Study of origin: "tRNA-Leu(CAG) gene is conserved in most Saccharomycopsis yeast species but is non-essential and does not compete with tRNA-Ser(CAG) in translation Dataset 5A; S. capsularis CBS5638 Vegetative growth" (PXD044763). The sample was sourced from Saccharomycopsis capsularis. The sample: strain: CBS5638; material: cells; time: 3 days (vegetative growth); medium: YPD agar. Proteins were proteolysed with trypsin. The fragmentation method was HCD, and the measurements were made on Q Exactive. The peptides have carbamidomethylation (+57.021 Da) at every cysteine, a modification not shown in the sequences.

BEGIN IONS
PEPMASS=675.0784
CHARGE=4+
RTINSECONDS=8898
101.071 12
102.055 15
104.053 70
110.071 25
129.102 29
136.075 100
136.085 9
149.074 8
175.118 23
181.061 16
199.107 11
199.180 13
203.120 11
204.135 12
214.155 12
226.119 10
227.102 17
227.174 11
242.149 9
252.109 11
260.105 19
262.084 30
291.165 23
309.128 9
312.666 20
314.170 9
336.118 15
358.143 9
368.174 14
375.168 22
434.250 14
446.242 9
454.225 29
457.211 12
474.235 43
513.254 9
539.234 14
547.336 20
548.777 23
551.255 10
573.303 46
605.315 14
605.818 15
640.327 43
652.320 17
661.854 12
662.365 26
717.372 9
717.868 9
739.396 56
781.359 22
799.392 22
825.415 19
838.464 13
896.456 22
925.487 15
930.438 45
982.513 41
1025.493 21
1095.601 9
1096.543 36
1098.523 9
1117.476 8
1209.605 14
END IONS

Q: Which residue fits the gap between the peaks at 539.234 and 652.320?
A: That is a gap of 113.086, so it matches leucine or isoleucine (L/I) (residue mass 113.084).

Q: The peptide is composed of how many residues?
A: Its length is 23 residues.

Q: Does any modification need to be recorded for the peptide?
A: Negative.

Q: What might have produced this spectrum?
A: MVHNGIEYGDMQLIAEAYDIMKR
ID confidence: confident

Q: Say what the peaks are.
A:
y1	175.118
y3	434.250
y4	547.336
y5	662.365
y6	825.415
y7	896.456
y8	1025.493
y8^2+	513.254
y9	1096.543
y9^2+	548.777
y10	1209.605
y10^2+	605.315
y11^2+	661.854
b3	368.174
b5	539.234
b6	652.320
b7	781.359
y12-NH3^2+	717.372
a2	203.120
int(HNG)	309.128
int(IAE)	314.170
int(YGD)	336.118
immonium Q	101.071
immonium E	102.055
immonium M	104.053
immonium H	110.071
immonium Y	136.075
y10^2+ 13C	605.818
y12-NH3^2+ 13C	717.868